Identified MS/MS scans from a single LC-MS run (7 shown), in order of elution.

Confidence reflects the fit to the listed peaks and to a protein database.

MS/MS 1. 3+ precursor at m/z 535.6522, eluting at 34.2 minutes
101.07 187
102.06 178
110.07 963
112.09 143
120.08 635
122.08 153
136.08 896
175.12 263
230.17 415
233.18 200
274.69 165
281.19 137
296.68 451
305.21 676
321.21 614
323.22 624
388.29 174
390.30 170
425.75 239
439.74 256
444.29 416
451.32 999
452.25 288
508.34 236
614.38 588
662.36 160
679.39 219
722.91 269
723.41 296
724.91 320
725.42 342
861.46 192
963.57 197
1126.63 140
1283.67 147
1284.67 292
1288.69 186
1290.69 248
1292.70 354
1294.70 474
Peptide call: [TMTpro]-RW[Dioxidation]QAIYK[TMTpro] (prob. 0.90)
Mods: a TMTpro tag on the N-terminus, dioxidation on W2 and a TMTpro tag on K7 | Bond coverage: 4 of 6 | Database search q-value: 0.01 | Precursor neutral mass: 1603.935 Da | Residues the ladder does not order: R1-W2, Q3-A4
Matched peaks: 451.32 y1; 614.38 y2; 679.39 b2; 439.74 b4++; 662.36 b2-NH3; 861.46 b4-NH3; 101.07 imm Q; 112.09 imm R-NH3; 136.08 imm Y; 305.21 tag ion

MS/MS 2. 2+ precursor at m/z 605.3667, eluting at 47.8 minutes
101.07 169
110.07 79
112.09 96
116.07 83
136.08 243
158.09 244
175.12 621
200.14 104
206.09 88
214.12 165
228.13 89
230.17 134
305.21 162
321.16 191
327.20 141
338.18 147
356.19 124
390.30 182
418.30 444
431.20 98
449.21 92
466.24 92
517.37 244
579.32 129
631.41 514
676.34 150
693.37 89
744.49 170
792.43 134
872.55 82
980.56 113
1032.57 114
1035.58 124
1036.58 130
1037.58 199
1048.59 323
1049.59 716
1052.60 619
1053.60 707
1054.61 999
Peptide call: [TMTpro]-LVNLQYR (prob. 0.99)
Mods: a TMTpro tag on the N-terminus | Bond coverage: 6 of 6 | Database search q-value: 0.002 | Precursor neutral mass: 1208.719 Da | Peptide ends: one end was not made by the enzyme | Residues the ladder does not order: none
Matched peaks: 175.12 y1; 338.18 y2; 466.24 y3; 579.32 y4; 693.37 y5; 792.43 y6; 418.30 b1; 517.37 b2; 631.41 b3; 744.49 b4; 872.55 b5; 158.09 y1-NH3; 321.16 y2-NH3; 449.21 y3-NH3; 676.34 y5-NH3; 390.30 a1; 200.14 NL-CO internal; 214.12 VN internal; 228.13 NL internal; 327.20 VNL internal; 356.19 NLQ internal; 101.07 imm Q; 112.09 imm R-NH3; 136.08 imm Y; 305.21 tag ion

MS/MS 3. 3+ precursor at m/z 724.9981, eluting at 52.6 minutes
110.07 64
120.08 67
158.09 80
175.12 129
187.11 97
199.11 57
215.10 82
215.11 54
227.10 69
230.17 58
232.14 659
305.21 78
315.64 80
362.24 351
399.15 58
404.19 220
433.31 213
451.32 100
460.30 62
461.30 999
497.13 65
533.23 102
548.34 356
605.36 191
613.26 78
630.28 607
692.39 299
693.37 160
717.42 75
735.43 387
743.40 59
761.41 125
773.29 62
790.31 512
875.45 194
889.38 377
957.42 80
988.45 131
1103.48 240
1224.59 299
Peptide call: [TMTpro]-GVSGSC[Trioxidation]NIDVVC[Carbamidomethyl]PEGDGR (prob. 0.90)
Mods: a TMTpro tag on the N-terminus, trioxidation on C6 and carbamidomethylation on C12 | Bond coverage: 15 of 17 | Precursor neutral mass: 2171.972 Da | Residues the ladder does not order: C6-N7, G15-D16
Matched peaks: 175.12 y1; 232.14 y2; 404.19 y4; 533.23 y5; 630.28 y6; 315.64 y6++; 790.31 y7; 889.38 y8; 988.45 y9; 1103.48 y10; 362.24 b1; 461.30 b2; 548.34 b3; 605.36 b4; 692.39 b5; 957.42 b7; 158.09 y1-NH3; 215.11 y2-NH3; 613.26 y6-NH3; 773.29 y7-NH3; 433.31 a2; 187.11 VS internal; 199.11 PE-CO internal; 215.10 DV internal; 227.10 PE internal; 399.15 PEGD internal; 305.21 tag ion

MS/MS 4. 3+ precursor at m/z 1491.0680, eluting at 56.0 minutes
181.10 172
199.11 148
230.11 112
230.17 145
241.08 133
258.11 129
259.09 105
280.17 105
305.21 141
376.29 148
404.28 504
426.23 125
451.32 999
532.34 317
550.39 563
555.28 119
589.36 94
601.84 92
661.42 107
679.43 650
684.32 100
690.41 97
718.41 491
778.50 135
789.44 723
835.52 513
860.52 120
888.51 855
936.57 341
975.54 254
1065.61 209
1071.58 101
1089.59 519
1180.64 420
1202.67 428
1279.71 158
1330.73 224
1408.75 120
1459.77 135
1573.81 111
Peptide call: [TMTpro]-VQGEAVSNIQENTQTPTVQEESEEEEVDETGVEVK[TMTpro] at M+2 (prob. 0.98)
Mods: a TMTpro tag on the N-terminus and a TMTpro tag on K35 | Bond coverage: 22 of 34 | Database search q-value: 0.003 | Precursor neutral mass: 4470.182 Da (M+2 peak) | Residues the ladder does not order: T13-E25
Matched peaks: 451.32 y1; 550.39 y2; 679.43 y3; 778.50 y4; 835.52 y5; 936.57 y6; 1065.61 y7; 1180.64 y8; 1279.71 y9; 1408.75 y10; 404.28 b1; 532.34 b2; 589.36 b3; 718.41 b4; 789.44 b5; 888.51 b6; 975.54 b7; 1089.59 b8; 1202.67 b9; 1330.73 b10; 1459.77 b11; 1573.81 b12; 661.42 y3-H2O; 1071.58 b8-H2O; 376.29 a1; 690.41 a4; 860.52 a6; 181.10 TP-H2O internal; 199.11 TP internal; 230.11 TQ internal; 241.08 EE-H2O internal; 258.11 QE internal; 259.09 EE internal; 426.23 PTVQ internal; 555.28 PTVQE internal; 684.32 PTVQEE internal; 305.21 tag ion

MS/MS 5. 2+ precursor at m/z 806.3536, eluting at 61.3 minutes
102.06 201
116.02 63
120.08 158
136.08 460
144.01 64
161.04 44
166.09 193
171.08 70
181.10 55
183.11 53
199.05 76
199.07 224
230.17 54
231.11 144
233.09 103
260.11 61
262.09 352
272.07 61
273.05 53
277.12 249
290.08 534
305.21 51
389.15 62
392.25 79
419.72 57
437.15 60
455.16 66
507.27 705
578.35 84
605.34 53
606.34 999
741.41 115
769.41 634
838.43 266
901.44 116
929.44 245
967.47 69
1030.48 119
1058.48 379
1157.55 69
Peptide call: [TMTpro]-SDVYC[Carbamidomethyl]EVC[Carbamidomethyl]EF (prob. 0.99)
Mods: a TMTpro tag on the N-terminus, carbamidomethylation on C5 and carbamidomethylation on C8 | Bond coverage: 8 of 9 | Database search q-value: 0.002 | Precursor neutral mass: 1610.693 Da | Peptide ends: one end was not made by the enzyme | Residues the ladder does not order: C8-E9
Matched peaks: 166.09 y1; 455.16 y3; 392.25 b1; 507.27 b2; 606.34 b3; 769.41 b4; 929.44 b5; 1058.48 b6; 1157.55 b7; 277.12 y2-H2O; 437.15 y3-H2O; 578.35 a3; 741.41 a4; 901.44 a5; 1030.48 a6; 260.11 VC[Carbamidomethyl] internal; 262.09 C[Carbamidomethyl]E-CO internal; 272.07 C[Carbamidomethyl]E-H2O internal; 290.08 C[Carbamidomethyl]E internal; 389.15 C[Carbamidomethyl]EV internal; 102.06 imm E; 120.08 imm F; 136.08 imm Y; 305.21 tag ion

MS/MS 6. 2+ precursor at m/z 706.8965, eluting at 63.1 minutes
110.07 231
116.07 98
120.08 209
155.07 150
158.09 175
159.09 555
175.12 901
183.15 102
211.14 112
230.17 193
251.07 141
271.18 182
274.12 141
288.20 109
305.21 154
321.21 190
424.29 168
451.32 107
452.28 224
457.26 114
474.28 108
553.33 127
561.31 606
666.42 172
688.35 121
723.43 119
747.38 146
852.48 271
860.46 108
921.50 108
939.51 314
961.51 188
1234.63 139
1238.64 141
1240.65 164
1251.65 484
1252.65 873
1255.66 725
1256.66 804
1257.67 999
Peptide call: [TMTpro]-FTLGESWLR (prob. 0.99)
Mods: a TMTpro tag on the N-terminus | Bond coverage: 8 of 8 | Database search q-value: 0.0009 | Precursor neutral mass: 1411.778 Da | Peptide ends: one end was not made by the enzyme | Residues the ladder does not order: none
Matched peaks: 175.12 y1; 288.20 y2; 474.28 y3; 561.31 y4; 747.38 y6; 860.46 y7; 961.51 y8; 452.28 b1; 553.33 b2; 666.42 b3; 723.43 b4; 852.48 b5; 939.51 b6; 158.09 y1-NH3; 271.18 y2-NH3; 457.26 y3-NH3; 921.50 b6-H2O; 424.29 a1; 274.12 SW internal; 120.08 imm F; 159.09 imm W; 305.21 tag ion

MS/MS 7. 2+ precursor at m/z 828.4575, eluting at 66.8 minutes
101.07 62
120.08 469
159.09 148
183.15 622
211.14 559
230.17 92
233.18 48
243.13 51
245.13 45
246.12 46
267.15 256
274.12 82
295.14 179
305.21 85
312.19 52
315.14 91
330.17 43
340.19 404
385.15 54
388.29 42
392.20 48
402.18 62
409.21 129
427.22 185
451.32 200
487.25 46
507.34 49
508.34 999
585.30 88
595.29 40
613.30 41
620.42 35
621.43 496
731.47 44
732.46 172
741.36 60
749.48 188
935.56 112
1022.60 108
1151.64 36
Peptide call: FFPLESWQIGK[TMTpro] (prob. 0.99)
Mods: a TMTpro tag on K11 | Bond coverage: 9 of 10 | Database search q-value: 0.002 | Precursor neutral mass: 1654.900 Da | Residues the ladder does not order: none
Matched peaks: 451.32 y1; 508.34 y2; 621.43 y3; 749.48 y4; 935.56 y5; 1022.60 y6; 1151.64 y7; 295.14 b2; 392.20 b3; 731.47 y4-H2O; 732.46 y4-NH3; 267.15 a2; 183.15 PL-CO internal; 211.14 PL internal; 243.13 LE internal; 245.13 FP internal; 246.12 SW-CO internal; 274.12 SW internal; 315.14 WQ internal; 330.17 LES internal; 340.19 PLE internal; 402.18 SWQ internal; 427.22 PLES internal; 487.25 FPLE internal; 613.30 PLESW internal; 741.36 PLESWQ internal; 101.07 imm Q; 120.08 imm F; 159.09 imm W; 305.21 tag ion

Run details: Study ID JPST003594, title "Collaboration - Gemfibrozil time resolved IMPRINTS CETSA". The biological material was derived from Homo sapiens. PC3 cells treated with gemfibrozil or DMSO, heat-challenged at several temperatures, soluble proteins digested, TMT16 labelled and pooled per temperature, fractionated offline, analysed on a Q Exactive. Conditions of this sample: strain: PC3; fraction: 18. Protease used: trypsin. Fragmentation by HCD; spectra measured on Q Exactive.